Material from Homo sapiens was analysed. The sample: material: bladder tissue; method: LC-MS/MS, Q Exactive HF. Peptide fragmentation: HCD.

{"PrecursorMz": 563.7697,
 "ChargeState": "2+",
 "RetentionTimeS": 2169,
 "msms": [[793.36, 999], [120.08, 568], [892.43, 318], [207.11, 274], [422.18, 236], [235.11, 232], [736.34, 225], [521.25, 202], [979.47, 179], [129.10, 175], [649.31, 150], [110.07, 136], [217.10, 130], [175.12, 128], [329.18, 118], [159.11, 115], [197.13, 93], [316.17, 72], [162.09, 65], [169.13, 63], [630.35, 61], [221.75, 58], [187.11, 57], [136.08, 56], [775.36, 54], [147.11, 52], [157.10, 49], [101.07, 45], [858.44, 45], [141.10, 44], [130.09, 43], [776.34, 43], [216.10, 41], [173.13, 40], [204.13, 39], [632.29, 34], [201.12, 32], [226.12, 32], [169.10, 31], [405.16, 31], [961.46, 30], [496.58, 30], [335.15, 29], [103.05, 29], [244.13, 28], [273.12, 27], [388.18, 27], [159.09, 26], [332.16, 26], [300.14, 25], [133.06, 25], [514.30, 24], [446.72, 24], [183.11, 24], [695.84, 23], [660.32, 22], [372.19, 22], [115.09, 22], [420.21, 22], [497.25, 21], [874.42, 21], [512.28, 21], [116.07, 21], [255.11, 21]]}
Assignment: FSVGSQVSC(+57.02)R
Confidence: 99%
PTMs: carbamidomethylation on C9 | Error: +1.0 ppm | Cleavages seen: 9 of 9 | Species: Homo sapiens | Order not shown by the fragments: none
Identified fragments: 101.07 (imm(Q)); 120.08 (imm(F)); 129.10 (int(VG-CO)); 157.10 (int(VG)); 159.11 (int(SV-CO)); 169.10 (int(SV-H2O)); 175.12 (y1); 187.11 (int(SV)); 207.11 (a2); 216.10 (int(SQ)); 217.10 (b2-H2O); 226.12 (int(SVG-H2O)); 235.11 (b2); 244.13 (int(SVG)); 255.11 (int(GSQ-H2O)); 273.12 (int(GSQ)); 316.17 (b3-H2O); 335.15 (y2); 372.19 (int(VGSQ)); 388.18 (y7-H2O++); 405.16 (y3-NH3); 422.18 (y3); 446.72 (y8++); 521.25 (y4); 632.29 (y5-NH3); 649.31 (y5); 736.34 (y6); 776.34 (y7-NH3); 793.36 (y7); 874.42 (y8-H2O); 892.43 (y8); 961.46 (y9-H2O); 979.47 (y9)